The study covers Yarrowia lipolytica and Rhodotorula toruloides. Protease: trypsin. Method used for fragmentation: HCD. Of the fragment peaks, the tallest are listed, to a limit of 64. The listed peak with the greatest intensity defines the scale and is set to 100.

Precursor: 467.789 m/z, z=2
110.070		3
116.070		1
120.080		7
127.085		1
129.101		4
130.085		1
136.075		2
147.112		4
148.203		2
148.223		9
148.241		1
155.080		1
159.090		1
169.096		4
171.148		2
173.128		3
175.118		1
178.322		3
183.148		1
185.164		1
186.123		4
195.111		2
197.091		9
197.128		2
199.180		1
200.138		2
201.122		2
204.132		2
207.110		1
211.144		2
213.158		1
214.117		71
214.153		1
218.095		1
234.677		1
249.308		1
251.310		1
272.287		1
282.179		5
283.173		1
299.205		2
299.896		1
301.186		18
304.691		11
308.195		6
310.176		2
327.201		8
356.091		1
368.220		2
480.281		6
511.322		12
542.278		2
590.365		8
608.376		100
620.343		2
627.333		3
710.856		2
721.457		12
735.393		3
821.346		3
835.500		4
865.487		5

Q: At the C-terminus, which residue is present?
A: K, that is, lysine.

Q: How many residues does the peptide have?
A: Residue count: 9.

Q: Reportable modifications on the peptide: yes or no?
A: None.

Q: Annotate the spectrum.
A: 147.112 -> y1 +K, 204.132 -> y2 +G, 301.186 -> y3 +P, 511.322 -> y5 +PL, 608.376 -> y6 +P, 304.691 -> y6++, 721.457 -> y7 +I, 835.500 -> y8 +N, 214.117 -> b2 +VN, 327.201 -> b3 +I, 129.101 -> y1-H2O, 130.085 -> y1-NH3, 283.173 -> y3-H2O, 197.091 -> b2-NH3, 310.176 -> b3-NH3, 186.123 -> a2, 299.205 -> a3, 127.085 -> internal PG-CO, 155.080 -> internal PG, 183.148 -> internal IP-CO, 195.111 -> internal PP, 211.144 -> internal IP, 308.195 -> internal IPP

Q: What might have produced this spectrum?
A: VNIPPLPGK - firm

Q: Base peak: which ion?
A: At m/z 608.376 the ion is y6, which denotes the last 6 residues (PPLPGK), charge 1+.

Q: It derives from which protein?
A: Sorting nexin-3 (RHTO0S_18e03158g, A0A061BKW6, Rhodotorula toruloides), residues 180 to 188; the same sequence is also encoded elsewhere (other genes: 3).

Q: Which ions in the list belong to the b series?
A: b2 and b3.

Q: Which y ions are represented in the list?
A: y1, y2, y3, y5, y6, y7 and y8.